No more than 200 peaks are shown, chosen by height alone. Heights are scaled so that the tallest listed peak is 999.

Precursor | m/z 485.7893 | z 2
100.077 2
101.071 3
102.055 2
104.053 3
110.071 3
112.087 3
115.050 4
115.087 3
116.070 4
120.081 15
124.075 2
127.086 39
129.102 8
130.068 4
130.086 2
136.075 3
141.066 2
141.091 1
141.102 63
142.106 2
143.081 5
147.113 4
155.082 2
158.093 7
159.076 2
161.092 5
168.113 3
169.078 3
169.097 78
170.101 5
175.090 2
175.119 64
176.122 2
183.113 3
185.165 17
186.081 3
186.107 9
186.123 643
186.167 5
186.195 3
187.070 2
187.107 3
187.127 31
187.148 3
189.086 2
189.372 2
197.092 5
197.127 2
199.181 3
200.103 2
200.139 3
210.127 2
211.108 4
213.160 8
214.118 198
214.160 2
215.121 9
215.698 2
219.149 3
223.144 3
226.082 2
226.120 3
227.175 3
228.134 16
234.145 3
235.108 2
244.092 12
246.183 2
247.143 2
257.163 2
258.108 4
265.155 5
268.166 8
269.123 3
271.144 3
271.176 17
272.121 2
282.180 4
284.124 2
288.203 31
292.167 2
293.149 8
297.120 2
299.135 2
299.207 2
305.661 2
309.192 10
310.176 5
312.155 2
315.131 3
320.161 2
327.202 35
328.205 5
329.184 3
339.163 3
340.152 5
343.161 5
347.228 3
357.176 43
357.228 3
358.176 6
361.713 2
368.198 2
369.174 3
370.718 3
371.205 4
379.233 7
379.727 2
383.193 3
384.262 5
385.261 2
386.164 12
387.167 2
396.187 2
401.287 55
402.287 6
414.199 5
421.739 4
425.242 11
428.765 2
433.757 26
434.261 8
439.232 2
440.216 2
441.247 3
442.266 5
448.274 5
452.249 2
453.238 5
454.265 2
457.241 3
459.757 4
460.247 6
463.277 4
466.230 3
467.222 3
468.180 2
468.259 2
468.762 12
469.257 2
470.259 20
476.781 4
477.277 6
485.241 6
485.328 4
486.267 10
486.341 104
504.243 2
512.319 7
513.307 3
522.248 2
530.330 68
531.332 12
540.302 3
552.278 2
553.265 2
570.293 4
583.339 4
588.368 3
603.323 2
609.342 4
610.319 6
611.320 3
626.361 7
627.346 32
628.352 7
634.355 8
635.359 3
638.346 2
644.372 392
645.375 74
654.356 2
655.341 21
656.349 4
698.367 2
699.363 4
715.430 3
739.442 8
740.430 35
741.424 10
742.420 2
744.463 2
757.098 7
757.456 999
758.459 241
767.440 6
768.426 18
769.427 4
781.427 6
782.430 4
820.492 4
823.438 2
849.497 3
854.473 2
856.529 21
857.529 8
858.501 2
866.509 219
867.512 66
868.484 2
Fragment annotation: 102.055 = immonium E, 112.087 = immonium R-NH3, 158.093 = y(1)-NH3, 175.119 = y(1), 176.122 = y(1) iso1, 185.165 = internal VL-CO, 186.123 = a(2), 197.092 = b(2)-NH3, 199.181 = internal II-CO, 200.139 = internal LN-CO, 213.160 = internal VL, 214.118 = b(2), 215.121 = b(2) iso1, 226.082 = internal NE-H2O, 227.175 = internal II, 228.134 = internal LN, 244.092 = internal NE, 271.176 = y(2)-NH3, 288.203 = y(2), 299.207 = a(3), 309.192 = b(3)-H2O, 310.176 = b(3)-NH3, 327.202 = b(3), 328.205 = b(3) iso1, 339.163 = internal LNE-H2O, 357.176 = internal LNE, 358.176 = internal LNE iso1, 370.718 = y(6)-NH3++, 379.233 = y(6)++, 384.262 = y(3)-NH3, 385.261 = y(3)-NH3 iso1, 401.287 = y(3), 402.287 = y(3) iso1, 428.765 = y(7)++, 441.247 = b(4), 470.259 = internal LNEI, 476.781 = precursor-H2O++, 477.277 = precursor-NH3++, 512.319 = y(4)-H2O, 513.307 = y(4)-NH3, 530.330 = y(4), 531.332 = y(4) iso1, 552.278 = b(5)-H2O, 553.265 = b(5)-NH3, 570.293 = b(5), 626.361 = y(5)-H2O, 627.346 = y(5)-NH3, 628.352 = y(5)-NH3 iso1, 644.372 = y(5), 645.375 = y(5) iso1, 739.442 = y(6)-H2O, 740.430 = y(6)-NH3, 757.456 = y(6), 758.459 = y(6) iso1, 856.529 = y(7), 857.529 = y(7) iso1
Proposed sequence: NVLNEIIR
Estimated confidence: 99%
Share of listed intensity explained: 73%
Bonds covered: 7 of 7
From protein: Cell division protein FtsA (ftsA, B2ULV3)
Protein positions: 290-297
Species: Akkermansia muciniphila
Order not shown by the fragments: none
Another precursor seems to contribute: TSFWTLSK [z=2] - 147.113 = y(1), 189.086 = b(2), 234.145 = y(2), 347.228 = y(3), 448.274 = y(4), 634.355 = y(5), 781.427 = y(6)

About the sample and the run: The sample analysed here came from Akkermansia muciniphila ATCC BAA-835. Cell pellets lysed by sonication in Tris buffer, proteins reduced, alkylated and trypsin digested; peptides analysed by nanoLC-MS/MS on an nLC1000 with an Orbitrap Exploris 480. Recorded for this sample: strain: MucT (ATCC BAA-835); material: cells; medium: basal medium; treatment: vehicle control; time: 21 h. Proteolysis was carried out with trypsin. Spectra from Orbitrap Exploris 480, fragmentation method HCD.